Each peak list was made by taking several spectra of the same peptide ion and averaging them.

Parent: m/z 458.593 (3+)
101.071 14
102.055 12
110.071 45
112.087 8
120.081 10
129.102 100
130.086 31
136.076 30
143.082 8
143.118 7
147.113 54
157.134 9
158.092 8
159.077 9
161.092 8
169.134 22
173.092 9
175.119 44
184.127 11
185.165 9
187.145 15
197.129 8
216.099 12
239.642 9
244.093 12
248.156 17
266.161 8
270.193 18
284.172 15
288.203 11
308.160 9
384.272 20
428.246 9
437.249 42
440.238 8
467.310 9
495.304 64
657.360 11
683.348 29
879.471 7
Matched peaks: y1 +K = 147.113, y2 +H = 284.172, y6 = 683.348, y8 +PV = 879.471, y8++ = 440.238, b2 +RL = 270.193, b3++ +P = 184.127, b4 +Q = 495.304, b4++ = 248.156, y1-H2O = 129.102, y1-NH3 = 130.086, y2-H2O = 266.161, b3-H2O++ = 175.119, b4-NH3++ = 239.642, b8-H2O++ = 437.249, a4 = 467.310, int PV-CO = 169.134, int PV = 197.129, imm. Q = 101.071, imm. E = 102.055, imm. H = 110.071, imm. R-NH3 = 112.087
Candidates: {"RLPQPVAEQAHK": "99%"}
PTMs: none | Molecular formula: C60H100N20O17 | Theoretical neutral mass: 1372.7575 Da | Intensity explained: 73% | Bonds covered: 6 of 11 | Order not fixed by the main ion series: R1-L2, P5-V6, A7-A10

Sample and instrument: In terms of species, the sample is from Escherichia coli. Spectra were acquired by HCD fragmentation.